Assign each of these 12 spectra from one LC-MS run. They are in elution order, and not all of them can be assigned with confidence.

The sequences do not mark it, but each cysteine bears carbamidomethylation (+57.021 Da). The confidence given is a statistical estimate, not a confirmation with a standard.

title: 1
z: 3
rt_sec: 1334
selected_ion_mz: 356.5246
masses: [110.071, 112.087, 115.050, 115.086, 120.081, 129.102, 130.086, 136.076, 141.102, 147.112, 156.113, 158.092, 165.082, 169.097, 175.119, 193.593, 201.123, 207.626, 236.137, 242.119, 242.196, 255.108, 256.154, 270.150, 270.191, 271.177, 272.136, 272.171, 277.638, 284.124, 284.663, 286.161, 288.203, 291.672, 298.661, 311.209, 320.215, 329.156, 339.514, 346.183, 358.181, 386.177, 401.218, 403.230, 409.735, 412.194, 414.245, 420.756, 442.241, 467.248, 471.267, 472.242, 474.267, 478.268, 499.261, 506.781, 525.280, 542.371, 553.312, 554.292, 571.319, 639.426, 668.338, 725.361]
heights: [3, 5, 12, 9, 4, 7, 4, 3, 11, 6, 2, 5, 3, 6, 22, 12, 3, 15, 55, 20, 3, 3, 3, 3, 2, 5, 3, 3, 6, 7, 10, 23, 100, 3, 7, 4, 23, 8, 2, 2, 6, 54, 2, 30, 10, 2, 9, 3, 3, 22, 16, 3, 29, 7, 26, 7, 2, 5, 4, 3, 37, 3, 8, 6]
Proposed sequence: RSASPEPAPR (confidence 0.85) or something unlisted (confidence 0.15)
Stretches of unproven order: R1-A3, S4-P5, E6-P7
Ion assignments: 499.261 b5; 175.119 y1; 471.267 a5; 725.361 b7; 112.087 Imm-R-NH3; 158.092 b3(2+); 272.171 y2

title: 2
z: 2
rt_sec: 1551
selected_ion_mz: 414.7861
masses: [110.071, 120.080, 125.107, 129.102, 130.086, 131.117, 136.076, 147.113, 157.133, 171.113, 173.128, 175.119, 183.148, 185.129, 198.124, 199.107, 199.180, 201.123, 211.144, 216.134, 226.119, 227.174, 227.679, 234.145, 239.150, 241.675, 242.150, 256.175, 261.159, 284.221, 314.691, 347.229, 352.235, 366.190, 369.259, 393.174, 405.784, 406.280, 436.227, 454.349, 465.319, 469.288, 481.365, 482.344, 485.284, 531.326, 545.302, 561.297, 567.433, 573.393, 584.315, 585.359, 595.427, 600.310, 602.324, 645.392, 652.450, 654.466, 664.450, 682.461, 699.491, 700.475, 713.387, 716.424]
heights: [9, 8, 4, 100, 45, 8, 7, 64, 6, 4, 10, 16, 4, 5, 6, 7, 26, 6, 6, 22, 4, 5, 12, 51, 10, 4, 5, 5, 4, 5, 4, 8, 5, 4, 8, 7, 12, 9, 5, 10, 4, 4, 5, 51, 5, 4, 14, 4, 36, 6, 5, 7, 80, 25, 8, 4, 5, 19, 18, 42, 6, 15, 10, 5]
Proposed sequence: VRLLLSK (confidence 0.65) or something unlisted (confidence 0.35)
Ion assignments: 129.102 y1-H2O; 595.427 b5; 147.113 y1; 234.145 y2; 482.344 b4; 130.086 y1-NH3; 682.461 b6; 567.433 a5; 199.180 internal LL-CO; 216.134 y2-H2O; 654.466 a6; 664.450 b6-H2O; 405.784 parent-H2O(2+); 173.128 internal LS-CO; 239.150 b2-NH3; 454.349 a4; 347.229 y3; 369.259 b3; 201.123 internal LS; 573.393 y5; 352.235 b3-NH3; 227.174 internal LL; 256.175 b2; 465.319 b4-NH3; 241.675 b4(2+)

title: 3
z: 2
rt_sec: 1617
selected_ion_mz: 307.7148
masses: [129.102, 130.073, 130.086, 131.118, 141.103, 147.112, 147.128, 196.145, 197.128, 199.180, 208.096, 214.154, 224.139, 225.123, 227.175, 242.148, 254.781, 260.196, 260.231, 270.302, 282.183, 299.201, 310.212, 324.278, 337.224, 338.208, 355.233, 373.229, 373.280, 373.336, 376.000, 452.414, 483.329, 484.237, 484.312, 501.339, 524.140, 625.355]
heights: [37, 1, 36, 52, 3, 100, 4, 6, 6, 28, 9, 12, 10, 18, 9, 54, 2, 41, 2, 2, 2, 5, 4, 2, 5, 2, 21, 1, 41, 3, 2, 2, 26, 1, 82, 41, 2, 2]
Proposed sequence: no reliable match

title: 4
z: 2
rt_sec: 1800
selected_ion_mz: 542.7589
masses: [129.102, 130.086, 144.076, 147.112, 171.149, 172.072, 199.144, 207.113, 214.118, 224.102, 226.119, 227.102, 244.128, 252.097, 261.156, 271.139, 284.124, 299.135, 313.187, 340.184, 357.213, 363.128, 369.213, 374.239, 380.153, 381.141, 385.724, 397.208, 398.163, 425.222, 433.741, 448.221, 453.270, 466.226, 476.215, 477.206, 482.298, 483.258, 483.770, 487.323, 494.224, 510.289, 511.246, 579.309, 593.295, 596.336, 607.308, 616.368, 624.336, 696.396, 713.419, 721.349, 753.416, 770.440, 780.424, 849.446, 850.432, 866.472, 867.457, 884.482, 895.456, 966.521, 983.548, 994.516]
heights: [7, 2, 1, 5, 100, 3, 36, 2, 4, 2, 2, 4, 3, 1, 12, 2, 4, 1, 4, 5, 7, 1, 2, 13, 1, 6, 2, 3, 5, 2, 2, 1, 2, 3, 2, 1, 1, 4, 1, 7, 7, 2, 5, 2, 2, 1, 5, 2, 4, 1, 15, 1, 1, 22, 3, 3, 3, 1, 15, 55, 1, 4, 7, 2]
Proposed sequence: unknown
A peptide near this m/z would explain some peaks: VVNGPEILNK (2+, m/z 541.81): 147.112 y1; 199.144 b2; 261.156 y2; 313.187 b3; 374.239 y3; 487.323 y4; 616.368 y5; 713.419 y6; 770.440 y7; 884.482 y8; 983.548 y9

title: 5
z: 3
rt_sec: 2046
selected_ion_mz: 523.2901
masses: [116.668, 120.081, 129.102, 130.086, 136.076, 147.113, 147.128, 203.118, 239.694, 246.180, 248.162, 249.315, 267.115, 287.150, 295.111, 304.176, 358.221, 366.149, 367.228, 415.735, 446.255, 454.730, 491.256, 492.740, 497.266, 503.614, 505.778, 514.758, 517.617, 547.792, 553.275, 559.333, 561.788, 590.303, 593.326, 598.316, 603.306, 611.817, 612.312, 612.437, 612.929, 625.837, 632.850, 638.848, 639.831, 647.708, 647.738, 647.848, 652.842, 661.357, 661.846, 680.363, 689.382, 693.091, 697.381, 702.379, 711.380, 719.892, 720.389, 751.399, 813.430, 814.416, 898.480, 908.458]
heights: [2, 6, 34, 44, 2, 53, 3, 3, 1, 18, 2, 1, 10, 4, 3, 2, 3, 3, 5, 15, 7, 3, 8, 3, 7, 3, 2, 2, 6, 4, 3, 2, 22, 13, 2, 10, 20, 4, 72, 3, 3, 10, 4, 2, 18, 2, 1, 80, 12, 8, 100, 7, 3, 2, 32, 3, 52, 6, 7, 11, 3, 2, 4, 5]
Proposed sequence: FRAALRDYETVVK (confidence 0.99)
Stretches of unproven order: F1-R2
Ion assignments: 661.846 b11(2+); 612.312 b10(2+); 147.113 y1; 711.380 b12(2+); 130.086 y1-NH3; 129.102 y1-H2O; 561.788 b9(2+); 603.306 b10-H2O(2+); 246.180 y2; 415.735 b7(2+); 652.842 b11-H2O(2+); 720.389 y6-H2O; 446.255 b4; 497.266 b8(2+); 517.617 parent-NH3(3+); 120.081 Imm-F; 287.150 b2-NH3; 632.850 y11(2+); 702.379 b12-H2O(2+); 813.430 b7-NH3; 553.275 b9-NH3(2+); 358.221 b6(2+); 304.176 b2; 559.333 b5; 136.076 Imm-Y
Probable second peptide in the scan: M(ox)FASFPTTK (2+, m/z 523.25): 248.162 y2; 295.111 b2; 366.149 b3; 593.326 y5; 680.363 y6; 751.399 y7

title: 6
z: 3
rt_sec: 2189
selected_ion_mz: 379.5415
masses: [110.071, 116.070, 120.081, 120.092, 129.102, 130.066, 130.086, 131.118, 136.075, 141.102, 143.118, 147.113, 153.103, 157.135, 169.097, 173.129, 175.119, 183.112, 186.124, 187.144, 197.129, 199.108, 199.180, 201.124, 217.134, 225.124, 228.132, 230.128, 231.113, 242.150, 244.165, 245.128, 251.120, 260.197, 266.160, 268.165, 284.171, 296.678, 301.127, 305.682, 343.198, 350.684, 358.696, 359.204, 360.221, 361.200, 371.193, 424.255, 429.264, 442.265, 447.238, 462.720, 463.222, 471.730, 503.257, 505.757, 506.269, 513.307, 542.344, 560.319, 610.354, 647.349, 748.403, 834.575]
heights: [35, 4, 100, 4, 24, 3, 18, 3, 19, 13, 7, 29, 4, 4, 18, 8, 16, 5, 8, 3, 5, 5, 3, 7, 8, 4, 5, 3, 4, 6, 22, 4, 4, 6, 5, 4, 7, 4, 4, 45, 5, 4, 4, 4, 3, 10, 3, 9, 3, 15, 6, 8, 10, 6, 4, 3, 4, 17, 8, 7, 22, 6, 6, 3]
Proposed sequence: IQFTSLYHK (confidence 0.98)
Stretches of unproven order: I1-Q2
Ion assignments: 120.081 Imm-F; 110.071 Imm-H; 147.113 y1; 129.102 y1-H2O; 136.075 Imm-Y; 130.086 y1-NH3; 284.171 y2; 560.319 y4; 242.150 b2; 748.403 y6; 647.349 y5; 447.238 y3; 266.160 y2-H2O; 225.124 b2-NH3; 503.257 y8-H2O(2+)

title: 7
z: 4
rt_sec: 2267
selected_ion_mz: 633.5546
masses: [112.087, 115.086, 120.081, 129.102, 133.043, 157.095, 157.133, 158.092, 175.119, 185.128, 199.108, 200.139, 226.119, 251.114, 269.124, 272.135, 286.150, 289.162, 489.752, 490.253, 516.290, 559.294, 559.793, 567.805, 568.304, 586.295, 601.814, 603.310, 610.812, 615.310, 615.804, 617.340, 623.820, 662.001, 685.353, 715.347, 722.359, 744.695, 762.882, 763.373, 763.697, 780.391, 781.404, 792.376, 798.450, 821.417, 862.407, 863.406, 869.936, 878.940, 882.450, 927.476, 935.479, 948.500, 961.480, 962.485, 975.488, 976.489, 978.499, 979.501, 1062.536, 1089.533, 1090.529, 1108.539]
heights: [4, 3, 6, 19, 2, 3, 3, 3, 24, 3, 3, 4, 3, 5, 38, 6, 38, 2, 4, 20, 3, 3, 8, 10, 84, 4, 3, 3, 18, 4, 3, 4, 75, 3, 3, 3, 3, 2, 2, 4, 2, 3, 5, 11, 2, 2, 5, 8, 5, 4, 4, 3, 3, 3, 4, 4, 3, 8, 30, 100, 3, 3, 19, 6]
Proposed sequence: no confident match

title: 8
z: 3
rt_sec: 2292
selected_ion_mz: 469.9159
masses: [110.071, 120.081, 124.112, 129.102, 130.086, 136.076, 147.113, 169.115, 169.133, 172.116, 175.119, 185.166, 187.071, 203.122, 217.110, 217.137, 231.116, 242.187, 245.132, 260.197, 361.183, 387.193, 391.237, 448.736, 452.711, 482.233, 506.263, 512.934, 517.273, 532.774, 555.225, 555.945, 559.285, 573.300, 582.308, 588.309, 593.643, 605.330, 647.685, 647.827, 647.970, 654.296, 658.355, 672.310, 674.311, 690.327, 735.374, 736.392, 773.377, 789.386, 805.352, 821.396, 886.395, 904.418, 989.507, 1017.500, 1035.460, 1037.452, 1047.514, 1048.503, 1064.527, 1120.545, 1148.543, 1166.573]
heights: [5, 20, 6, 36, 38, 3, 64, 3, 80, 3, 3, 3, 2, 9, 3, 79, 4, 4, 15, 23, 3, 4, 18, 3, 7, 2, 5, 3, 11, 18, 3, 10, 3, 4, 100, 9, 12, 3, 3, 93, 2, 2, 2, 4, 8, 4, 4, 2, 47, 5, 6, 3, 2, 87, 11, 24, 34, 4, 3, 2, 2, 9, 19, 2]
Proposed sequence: IMVSRSEVDMLK (confidence 0.99)
Stretches of unproven order: S4-E7
Ion assignments: 582.308 y10(2+); 647.827 y11(2+); 217.137 a2; 147.113 y1; 130.086 y1-NH3; 129.102 y1-H2O; 1017.500 b9; 260.197 y2; 1148.543 b10; 391.237 y3; 532.774 y9(2+); 245.132 b2; 989.507 a9; 1120.545 a10; 588.309 y5-NH3; 203.122 internal MV-CO; 506.263 y4; 573.300 y10-H2O(2+); 231.116 internal MV; 242.187 y2-H2O; 1047.514 y9-NH3; 605.330 y5

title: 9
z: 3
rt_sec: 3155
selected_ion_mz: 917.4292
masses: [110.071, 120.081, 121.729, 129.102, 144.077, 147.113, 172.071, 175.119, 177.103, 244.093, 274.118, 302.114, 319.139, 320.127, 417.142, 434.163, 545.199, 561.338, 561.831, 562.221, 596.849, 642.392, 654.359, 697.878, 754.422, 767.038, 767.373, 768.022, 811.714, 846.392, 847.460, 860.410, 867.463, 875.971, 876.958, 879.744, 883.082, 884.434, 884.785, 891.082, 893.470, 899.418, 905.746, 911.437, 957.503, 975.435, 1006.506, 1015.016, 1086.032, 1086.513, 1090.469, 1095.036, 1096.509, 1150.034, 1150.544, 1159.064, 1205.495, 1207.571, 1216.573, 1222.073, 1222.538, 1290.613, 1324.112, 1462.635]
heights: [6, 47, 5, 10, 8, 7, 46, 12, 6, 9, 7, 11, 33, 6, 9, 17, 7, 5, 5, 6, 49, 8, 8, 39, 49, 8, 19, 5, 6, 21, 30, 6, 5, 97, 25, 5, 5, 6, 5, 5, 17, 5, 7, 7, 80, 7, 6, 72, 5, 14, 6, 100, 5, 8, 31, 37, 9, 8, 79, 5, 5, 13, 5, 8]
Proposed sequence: NGFDQCDYGWLSDASVRHPVTVAR (confidence 0.99)
Stretches of unproven order: N1-G2, S15-H18, P19-A23
Ion assignments: 1095.036 y19(2+); 875.971 y16(2+); 957.503 y17(2+); 1216.573 y21(2+); 1015.016 y18(2+); 754.422 y14(2+); 596.849 y11(2+); 120.081 Imm-F; 172.071 b2; 697.878 y13(2+); 1159.064 y20(2+); 319.139 b3; 1150.544 y20-NH3(2+); 847.460 y15(2+); 434.163 b4; 1086.513 y19-NH3(2+); 175.119 y1; 302.114 b3-NH3; 244.093 internal DQ; 417.142 b4-NH3; 144.077 a2; 654.359 y12(2+); 1207.571 y21-H2O(2+); 642.392 y6; 545.199 b5-NH3; 911.437 parent-H2O(3+); 1006.506 y18-NH3(2+); 562.221 b5; 110.071 Imm-H; 860.410 y22(3+); 867.463 y16-NH3(2+); 561.338 y10(2+); 1086.032 y19-H2O(2+)
Probable second peptide in the scan: LGQHVVGMAPLSVGSLDDEPGGETETR (3+, m/z 917.78): 846.392 y8; 893.470 b9; 975.435 y9; 1090.469 y10; 1205.495 y11; 1462.635 y14

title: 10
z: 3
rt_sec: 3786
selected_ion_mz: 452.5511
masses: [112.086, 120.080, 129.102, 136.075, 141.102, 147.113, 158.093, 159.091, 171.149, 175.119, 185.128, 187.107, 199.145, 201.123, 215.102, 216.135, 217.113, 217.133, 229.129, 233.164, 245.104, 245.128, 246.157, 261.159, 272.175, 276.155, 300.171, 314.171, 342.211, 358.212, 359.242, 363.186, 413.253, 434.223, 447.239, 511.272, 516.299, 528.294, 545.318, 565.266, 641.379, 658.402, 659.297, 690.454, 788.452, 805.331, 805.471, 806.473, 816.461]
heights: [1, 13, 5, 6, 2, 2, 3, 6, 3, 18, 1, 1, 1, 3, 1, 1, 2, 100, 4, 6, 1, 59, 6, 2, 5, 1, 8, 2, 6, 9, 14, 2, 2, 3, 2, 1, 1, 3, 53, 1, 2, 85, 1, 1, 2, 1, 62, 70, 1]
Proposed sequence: none found

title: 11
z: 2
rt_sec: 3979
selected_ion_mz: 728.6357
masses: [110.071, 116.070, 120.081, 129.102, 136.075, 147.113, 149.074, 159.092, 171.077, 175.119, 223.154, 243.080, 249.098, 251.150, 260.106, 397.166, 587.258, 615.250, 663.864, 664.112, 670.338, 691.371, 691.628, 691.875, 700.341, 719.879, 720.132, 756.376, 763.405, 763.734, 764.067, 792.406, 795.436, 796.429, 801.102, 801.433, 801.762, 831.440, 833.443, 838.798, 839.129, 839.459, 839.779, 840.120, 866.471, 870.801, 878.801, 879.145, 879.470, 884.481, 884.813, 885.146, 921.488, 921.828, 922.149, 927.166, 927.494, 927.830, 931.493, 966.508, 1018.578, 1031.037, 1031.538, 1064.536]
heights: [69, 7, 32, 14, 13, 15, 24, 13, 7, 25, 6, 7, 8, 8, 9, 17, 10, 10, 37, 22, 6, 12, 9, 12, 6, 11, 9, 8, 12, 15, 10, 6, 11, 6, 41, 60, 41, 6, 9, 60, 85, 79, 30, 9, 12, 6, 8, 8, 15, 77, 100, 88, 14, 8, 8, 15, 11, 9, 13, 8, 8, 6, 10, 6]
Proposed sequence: no peptide assigned

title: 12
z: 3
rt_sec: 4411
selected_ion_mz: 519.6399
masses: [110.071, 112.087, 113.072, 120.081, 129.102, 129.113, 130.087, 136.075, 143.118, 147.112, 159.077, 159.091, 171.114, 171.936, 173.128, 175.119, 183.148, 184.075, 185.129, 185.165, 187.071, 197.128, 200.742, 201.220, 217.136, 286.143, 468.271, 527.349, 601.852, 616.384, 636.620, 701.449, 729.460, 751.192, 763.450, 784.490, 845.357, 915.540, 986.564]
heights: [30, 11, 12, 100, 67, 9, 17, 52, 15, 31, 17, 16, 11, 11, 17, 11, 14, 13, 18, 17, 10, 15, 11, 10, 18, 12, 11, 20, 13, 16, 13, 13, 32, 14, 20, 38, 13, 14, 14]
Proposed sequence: no reliable match

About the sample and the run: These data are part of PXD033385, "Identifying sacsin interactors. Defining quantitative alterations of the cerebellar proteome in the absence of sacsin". Species in the dataset: Homo sapiens and Mus musculus. Recorded for this sample: strain: C57BL/6; material: cerebellum; genotype: wild type; extract: whole tissue lysate (8 M urea); method: Orbitrap Exploris 480. Proteolytic enzyme: trypsin. The peptide ions were fragmented by HCD.